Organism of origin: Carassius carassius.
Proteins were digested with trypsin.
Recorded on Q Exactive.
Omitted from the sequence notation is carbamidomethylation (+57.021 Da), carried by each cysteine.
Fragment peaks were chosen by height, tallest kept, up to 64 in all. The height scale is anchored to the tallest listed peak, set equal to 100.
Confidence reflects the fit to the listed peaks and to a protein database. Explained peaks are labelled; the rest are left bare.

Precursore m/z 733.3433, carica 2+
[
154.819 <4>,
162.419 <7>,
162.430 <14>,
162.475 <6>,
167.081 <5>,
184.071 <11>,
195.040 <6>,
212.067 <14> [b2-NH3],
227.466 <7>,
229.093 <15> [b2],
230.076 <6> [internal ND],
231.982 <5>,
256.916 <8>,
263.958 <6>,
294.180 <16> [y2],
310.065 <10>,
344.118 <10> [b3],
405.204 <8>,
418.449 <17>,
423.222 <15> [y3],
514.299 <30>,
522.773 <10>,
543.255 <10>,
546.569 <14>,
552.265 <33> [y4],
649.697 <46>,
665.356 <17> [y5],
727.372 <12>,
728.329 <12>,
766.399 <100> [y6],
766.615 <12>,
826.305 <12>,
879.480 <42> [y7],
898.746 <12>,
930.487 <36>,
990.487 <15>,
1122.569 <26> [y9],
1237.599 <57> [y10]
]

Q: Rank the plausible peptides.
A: NNDDQITLEEFK
Conf.: very strong

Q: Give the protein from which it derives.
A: Visinin-like protein 1 (vsnl1a, A0A6P6RMG0, Carassius auratus), residues 161 to 172.